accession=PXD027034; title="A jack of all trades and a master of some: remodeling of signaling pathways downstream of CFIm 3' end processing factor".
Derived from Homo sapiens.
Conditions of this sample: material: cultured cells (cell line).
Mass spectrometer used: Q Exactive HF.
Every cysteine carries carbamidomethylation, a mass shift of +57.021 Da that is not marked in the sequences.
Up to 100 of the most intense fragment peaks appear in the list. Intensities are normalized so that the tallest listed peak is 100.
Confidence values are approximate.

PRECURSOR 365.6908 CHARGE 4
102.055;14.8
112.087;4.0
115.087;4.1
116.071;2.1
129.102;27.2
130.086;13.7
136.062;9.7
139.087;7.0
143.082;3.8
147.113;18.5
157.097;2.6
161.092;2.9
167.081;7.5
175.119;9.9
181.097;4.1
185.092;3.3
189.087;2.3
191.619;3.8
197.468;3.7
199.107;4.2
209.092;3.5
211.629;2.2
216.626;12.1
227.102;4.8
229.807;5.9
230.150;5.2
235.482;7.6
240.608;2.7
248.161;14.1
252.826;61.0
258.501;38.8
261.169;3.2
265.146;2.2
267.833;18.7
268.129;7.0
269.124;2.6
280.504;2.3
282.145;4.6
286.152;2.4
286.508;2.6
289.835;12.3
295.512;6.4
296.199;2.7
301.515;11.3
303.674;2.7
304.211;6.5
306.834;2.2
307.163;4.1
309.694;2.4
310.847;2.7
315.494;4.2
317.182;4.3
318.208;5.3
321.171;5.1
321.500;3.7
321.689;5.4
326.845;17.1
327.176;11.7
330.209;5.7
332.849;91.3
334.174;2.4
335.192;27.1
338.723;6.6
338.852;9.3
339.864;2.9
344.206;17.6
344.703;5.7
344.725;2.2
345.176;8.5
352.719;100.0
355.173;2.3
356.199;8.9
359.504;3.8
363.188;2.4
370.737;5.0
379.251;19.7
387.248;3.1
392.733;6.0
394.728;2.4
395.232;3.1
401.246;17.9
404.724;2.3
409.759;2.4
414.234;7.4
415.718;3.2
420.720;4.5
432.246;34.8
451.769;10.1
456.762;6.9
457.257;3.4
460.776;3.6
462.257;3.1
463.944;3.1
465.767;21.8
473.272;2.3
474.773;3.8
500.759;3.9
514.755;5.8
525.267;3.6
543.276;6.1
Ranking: {"KRRPPS(ph)PEPSTK": "99%"}
Modified residues: phosphorylation on S6; Calculated monoisotopic mass: 1458.7344 Da; Precursor mass error: -0.2 ppm; Share of listed intensity explained: 37%; Protein: Spectrin beta chain, non-erythrocytic 1 (SPTBN1, Q01082); Protein positions: 2097-2108; Organism: Homo sapiens; Order taken from the database: K1-P5, S6-E8
Assignments: 102.06 -> Imm-E; 112.09 -> Imm-R-NH3; 116.07 -> y2-NH3 2+; 129.10 -> y1-H2O; 130.09 -> y1-NH3; 147.11 -> y1; 216.63 -> y4 2+; 230.15 -> y2-H2O; 248.16 -> y2; 261.17 -> b4-NH3 2+; 309.69 -> b5-NH3 2+; 317.18 -> y3-H2O; 318.21 -> b5 2+; 335.19 -> y3; 352.72 -> b6-H3PO4 2+; 401.25 -> b7-H3PO4 2+; 414.23 -> y4-H2O; 432.25 -> y4; 465.77 -> b8-H3PO4 2+; 514.76 -> b8 2+; 543.28 -> y5-H2O